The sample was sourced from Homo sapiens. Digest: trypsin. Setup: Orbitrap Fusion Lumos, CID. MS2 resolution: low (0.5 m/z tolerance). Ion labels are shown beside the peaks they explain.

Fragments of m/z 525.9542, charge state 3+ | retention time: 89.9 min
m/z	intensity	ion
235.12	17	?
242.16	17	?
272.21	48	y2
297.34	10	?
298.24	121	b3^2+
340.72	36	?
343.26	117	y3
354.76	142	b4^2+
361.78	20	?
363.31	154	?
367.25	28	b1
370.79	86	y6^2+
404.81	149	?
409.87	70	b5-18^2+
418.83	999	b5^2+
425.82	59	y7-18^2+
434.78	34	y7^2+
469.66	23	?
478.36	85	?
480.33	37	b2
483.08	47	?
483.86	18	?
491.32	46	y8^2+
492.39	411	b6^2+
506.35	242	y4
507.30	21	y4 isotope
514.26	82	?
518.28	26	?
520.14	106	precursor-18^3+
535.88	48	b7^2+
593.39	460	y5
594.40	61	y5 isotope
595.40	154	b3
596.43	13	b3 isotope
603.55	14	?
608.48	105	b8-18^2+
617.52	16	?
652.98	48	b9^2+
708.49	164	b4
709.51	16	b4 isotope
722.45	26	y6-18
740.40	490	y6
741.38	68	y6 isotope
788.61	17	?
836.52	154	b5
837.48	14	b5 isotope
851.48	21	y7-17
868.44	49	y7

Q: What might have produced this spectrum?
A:
1. [TMT6plex]-HIDLQFSYAPR - 0.99

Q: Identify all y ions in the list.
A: y2, y3, y4, y5, y6, y7 and y8.

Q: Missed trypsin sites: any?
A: Zero missed sites.